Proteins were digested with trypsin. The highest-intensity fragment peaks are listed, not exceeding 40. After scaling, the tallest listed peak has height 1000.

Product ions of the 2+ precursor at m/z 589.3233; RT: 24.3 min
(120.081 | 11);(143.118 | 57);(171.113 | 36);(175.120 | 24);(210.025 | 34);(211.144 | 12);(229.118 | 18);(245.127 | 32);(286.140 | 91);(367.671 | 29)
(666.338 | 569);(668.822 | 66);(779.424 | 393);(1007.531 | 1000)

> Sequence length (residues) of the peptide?
10 residues in total.

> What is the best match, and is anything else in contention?
AVDLLC[+57.0215]LAFR
Reliability: very high

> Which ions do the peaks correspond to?
120.081 -> immonium F, 143.118 -> a2, 171.113 -> b2, 175.120 -> y1, 229.118 -> int(DL), 286.140 -> b3, 666.338 -> y5, 779.424 -> y6, 1007.531 -> y8

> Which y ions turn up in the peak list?
y1, y5, y6 and y8.

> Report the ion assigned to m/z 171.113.
m/z 171.113 is labelled b2, which refers to the first 2 residues (AV), charge 1+.

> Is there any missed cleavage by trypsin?
None were missed.